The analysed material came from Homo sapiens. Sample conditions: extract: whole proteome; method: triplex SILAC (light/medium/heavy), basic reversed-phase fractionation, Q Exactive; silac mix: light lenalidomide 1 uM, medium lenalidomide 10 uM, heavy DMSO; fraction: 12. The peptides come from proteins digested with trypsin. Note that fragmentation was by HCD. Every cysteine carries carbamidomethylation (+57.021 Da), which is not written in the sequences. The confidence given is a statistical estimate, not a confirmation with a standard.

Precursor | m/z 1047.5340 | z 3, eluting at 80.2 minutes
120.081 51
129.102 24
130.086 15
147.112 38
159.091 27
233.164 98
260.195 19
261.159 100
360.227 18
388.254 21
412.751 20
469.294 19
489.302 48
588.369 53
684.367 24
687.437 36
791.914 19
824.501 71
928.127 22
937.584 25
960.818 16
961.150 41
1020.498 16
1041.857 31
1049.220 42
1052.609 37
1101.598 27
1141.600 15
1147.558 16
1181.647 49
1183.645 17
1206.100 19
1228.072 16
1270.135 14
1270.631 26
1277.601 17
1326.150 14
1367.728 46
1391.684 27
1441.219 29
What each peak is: y1 +K = 147.112, y2 +L = 260.195, y4 +GA = 388.254, y5 +T = 489.302, y6 +V = 588.369, y7 +V = 687.437, y8 +H = 824.501, y8^2+ = 412.751, y9 +I = 937.584, y9^2+ = 469.294, y10 +D = 1052.609, y11 +E = 1181.647, y12 +W = 1367.728, y12^2+ = 684.367, y14^2+ +SQ = 791.914, y18^2+ = 1020.498, y22^2+ = 1270.135, y25^3+ +VNQ = 960.818, b2 +FI = 261.159, b3 +V = 360.227, b9 = 1101.598, y1-H2O = 129.102, y1-NH3 = 130.086, a2 = 233.164, precursor-NH3^3+ = 1041.857, imm. F = 120.081, imm. W = 159.091, y25^3+ 13C = 961.150, y22^2+ 13C = 1270.631
Sequence: FIVNQEEKLNLDDSQWEDIHVVTGALK
Estimated confidence: high, 99%
Chemical formula: C140H218N36O46 | Explained intensity: 81% | Protein's organism: Homo sapiens | Measured neutral mass: 3139.580 Da | Order taken from the database: F1-I2, N4-Q5, E6-L9, N10-D13, S14-Q15, G24-A25